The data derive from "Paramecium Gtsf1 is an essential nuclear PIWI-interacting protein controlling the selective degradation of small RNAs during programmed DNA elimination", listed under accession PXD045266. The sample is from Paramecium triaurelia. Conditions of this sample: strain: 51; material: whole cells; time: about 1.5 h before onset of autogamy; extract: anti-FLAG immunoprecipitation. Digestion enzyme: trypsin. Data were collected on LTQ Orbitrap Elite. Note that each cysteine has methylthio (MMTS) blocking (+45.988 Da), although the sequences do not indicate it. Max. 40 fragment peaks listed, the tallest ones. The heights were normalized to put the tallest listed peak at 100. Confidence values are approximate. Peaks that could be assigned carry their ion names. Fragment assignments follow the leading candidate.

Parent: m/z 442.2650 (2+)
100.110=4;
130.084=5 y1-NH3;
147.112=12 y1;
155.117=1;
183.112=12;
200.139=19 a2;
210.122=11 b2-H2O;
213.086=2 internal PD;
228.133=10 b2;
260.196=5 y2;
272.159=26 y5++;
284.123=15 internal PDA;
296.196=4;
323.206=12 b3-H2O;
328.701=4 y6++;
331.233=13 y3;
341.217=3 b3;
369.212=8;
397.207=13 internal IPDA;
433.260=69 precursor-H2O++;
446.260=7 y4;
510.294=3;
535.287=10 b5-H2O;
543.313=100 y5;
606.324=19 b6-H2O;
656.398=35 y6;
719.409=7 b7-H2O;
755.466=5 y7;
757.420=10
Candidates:
* QVIPDAIK (low, 50%)
* QVIPDALK (low, 50%)
These differ only by I and L, which have the same mass.
Observed mass: 882.515 Da